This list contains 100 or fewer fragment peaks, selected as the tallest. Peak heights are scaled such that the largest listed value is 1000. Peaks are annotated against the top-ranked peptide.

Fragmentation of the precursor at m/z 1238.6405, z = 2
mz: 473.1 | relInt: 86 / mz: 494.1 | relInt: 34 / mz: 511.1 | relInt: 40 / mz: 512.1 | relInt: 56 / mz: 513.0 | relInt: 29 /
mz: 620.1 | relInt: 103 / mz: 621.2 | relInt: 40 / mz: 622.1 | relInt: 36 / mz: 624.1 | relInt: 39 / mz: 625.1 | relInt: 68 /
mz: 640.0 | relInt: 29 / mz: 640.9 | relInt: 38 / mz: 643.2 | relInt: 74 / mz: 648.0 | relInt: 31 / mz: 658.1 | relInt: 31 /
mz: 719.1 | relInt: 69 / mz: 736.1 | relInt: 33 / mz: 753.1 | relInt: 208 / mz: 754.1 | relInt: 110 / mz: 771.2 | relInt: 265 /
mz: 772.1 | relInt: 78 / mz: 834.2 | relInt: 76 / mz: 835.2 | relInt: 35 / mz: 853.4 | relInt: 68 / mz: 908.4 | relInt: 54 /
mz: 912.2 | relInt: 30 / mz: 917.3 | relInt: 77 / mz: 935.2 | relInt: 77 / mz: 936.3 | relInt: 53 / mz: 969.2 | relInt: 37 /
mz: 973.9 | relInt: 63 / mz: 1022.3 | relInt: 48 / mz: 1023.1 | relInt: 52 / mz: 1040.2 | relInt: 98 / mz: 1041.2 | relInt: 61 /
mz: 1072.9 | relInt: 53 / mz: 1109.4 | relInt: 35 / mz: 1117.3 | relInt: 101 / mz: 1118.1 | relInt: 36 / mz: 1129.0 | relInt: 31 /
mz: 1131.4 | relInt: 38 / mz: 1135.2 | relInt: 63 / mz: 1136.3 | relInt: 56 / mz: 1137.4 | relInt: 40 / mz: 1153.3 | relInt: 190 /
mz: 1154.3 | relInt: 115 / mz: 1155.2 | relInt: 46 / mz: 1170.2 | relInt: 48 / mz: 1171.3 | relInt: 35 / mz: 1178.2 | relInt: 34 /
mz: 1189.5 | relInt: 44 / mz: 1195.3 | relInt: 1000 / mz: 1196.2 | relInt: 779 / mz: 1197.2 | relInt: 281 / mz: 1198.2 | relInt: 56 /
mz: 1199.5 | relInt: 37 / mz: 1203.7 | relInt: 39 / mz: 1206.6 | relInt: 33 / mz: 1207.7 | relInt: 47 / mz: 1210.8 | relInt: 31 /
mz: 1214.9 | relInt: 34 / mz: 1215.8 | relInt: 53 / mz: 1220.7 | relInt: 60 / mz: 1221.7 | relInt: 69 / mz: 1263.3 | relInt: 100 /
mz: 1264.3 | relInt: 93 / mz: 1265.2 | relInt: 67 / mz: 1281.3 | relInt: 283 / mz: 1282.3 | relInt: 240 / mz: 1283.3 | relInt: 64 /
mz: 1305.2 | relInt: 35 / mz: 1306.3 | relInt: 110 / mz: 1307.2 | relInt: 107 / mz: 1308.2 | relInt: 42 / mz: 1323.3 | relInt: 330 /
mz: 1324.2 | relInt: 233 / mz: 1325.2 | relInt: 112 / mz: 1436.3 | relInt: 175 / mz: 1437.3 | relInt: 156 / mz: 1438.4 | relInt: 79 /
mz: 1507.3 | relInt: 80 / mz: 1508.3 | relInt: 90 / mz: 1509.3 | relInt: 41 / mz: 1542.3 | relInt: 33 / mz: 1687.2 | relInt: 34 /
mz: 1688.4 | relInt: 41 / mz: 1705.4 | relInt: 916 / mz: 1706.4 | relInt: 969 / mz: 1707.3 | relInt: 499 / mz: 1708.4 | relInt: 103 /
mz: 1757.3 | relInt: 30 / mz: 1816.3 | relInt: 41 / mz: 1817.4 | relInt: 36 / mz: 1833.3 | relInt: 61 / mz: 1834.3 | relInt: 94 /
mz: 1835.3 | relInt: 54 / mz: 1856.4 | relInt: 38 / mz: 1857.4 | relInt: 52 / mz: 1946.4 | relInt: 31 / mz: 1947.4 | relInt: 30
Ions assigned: 1195.3 = y10, 1196.2 = y10 M+1, 1323.3 = y11, 1281.3 = b12, 771.2 = b7, 1282.3 = b12 M+1, 1324.2 = y11 M+1, 753.1 = b7-H2O, 1153.3 = b11, 1436.3 = y12, 1437.3 = y12 M+1, 1154.3 = b11 M+1, 1306.3 = y11-NH3, 1307.2 = y11-NH3 M+1, 620.1 = y5, 1117.3 = y20++, 1263.3 = b12-H2O, 1040.2 = b10, 1264.3 = b12-H2O M+1, 1508.3 = y13 M+1, 473.1 = y4, 1507.3 = y13, 772.1 = b7 M+1, 935.2 = y8, 834.2 = y7, 643.2 = b6, 719.1 = y6, 625.1 = b6-H2O, 1135.2 = b11-H2O, 1041.2 = b10 M+1, 936.3 = y8 M+1, 1023.1 = b10-NH3, 621.2 = y5 M+1, 969.2 = b9, 835.2 = y7 M+1
Putative IDs:
- IETADLQPTALQPYTDVFGLQR (0.99)
Share of listed intensity explained: 51%
Bonds covered: 12 of 21
Precursor neutral mass: 2475.266 Da
Order not fixed by the main ion series: I1-E2, T3-L6, P8-T9, P13-Y14, G19-R22

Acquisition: The protease here was trypsin. Fragmentation was carried out by CID. Fragment m/z values are accurate only to about 0.5.